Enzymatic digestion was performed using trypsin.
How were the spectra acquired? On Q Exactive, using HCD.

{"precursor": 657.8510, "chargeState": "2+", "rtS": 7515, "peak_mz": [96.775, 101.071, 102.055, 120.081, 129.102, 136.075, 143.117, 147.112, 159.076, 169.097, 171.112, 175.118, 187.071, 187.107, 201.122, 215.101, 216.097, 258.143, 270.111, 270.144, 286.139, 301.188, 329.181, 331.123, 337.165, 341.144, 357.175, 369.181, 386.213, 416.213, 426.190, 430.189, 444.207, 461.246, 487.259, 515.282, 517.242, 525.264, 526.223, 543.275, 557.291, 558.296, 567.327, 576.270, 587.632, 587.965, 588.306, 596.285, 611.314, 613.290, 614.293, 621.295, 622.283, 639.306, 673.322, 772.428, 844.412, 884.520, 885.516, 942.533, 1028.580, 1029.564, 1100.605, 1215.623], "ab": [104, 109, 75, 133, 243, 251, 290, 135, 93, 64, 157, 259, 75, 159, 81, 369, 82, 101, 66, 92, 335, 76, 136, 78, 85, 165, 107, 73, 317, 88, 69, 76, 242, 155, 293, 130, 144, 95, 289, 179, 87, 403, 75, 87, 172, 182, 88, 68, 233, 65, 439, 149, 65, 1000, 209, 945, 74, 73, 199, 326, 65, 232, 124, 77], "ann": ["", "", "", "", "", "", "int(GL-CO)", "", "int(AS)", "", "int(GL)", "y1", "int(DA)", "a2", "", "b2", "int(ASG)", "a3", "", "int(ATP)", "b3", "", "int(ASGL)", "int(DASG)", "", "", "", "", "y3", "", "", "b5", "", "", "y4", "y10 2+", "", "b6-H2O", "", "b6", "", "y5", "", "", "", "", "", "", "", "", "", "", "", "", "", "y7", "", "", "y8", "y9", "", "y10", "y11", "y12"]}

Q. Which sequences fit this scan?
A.
* VDASGLITATPNR	very high

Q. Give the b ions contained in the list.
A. b2, b3, b5 and b6.

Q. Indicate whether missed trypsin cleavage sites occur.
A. It has none.

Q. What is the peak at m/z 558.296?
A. m/z 558.296 is y5: the last 5 residues (ATPNR), charge 1+.